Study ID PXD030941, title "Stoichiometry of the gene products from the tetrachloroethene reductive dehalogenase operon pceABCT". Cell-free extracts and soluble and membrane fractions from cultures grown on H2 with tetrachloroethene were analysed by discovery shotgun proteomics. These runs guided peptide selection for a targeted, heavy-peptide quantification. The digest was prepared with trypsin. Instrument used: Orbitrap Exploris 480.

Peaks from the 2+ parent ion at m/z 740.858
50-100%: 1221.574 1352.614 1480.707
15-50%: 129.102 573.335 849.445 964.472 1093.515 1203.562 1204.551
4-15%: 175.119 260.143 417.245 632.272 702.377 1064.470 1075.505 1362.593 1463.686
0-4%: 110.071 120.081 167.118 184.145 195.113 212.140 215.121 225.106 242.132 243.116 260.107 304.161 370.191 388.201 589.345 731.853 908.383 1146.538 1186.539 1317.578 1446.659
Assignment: KMQEDFEGVLER - high
Mods: none | Share of listed intensity explained: 85% | Measured neutral mass: 1479.701 Da
Fragment assignments: 175.12 (y1); 304.16 (y2); 417.25 (y3); 573.34 (y5); 702.38 (y6); 849.45 (y7); 964.47 (y8); 1093.52 (y9); 1221.57 (y10); 1352.61 (y11); 260.14 (b2); 388.20 (b3); 632.27 (b5); 908.38 (b7); 1064.47 (b9); 1075.51 (y9-H2O); 1203.56 (y10-H2O); 1204.55 (y10-NH3); 242.13 (b2-H2O); 243.12 (b2-NH3); 370.19 (b3-H2O); 731.85 (prec-H2O(2+)); 1480.71 (prec); 260.11 (int. MQ); 120.08 (immonium F)